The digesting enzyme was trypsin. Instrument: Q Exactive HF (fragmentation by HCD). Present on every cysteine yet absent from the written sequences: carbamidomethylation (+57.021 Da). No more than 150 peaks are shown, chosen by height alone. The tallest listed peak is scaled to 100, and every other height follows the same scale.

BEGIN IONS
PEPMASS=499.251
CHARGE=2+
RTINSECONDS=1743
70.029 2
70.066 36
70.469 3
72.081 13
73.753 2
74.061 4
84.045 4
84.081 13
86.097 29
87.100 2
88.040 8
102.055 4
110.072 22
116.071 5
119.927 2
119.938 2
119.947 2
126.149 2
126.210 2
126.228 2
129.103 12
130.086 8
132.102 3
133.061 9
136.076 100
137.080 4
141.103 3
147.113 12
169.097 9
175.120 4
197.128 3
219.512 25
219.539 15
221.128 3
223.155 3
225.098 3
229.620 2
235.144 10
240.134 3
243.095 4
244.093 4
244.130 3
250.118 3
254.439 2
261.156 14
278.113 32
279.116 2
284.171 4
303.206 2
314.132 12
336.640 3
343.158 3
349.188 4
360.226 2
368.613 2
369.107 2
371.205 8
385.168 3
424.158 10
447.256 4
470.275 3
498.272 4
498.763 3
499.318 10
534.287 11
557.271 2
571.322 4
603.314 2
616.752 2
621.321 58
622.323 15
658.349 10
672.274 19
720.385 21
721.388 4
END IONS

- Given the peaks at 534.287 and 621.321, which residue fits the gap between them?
  Measured gap 87.034 versus residue mass 87.032: a match to serine (S).

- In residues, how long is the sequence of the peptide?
  Residues: 10.

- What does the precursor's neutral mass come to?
  The m/z less the proton mass (1.00728), all multiplied by 2, is 996.487 Da.

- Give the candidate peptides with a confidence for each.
  * GGYVSSSVNK - 99%

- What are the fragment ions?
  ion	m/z
Imm-Y	136.076
y6	621.321
b3	278.113
y7	720.385
y6 M+1	622.323
y2	261.156
Imm-V	72.081
Imm-K-NH3	84.081
y1	147.113
y1-H2O	129.103
y5	534.287
y1-NH3	130.086
y4	447.256
y7 M+1	721.388
Imm-Y M+1	137.080
a3	250.118
y2-NH3	244.130
y6-H2O	603.314
y3	360.226
b3 M+1	279.116
Another precursor seems to contribute: TFHNGDPASTVSHK [z=3] - y2 284.171, y3 371.205, y4 470.275, y5 571.322, y6 658.349, b6 672.274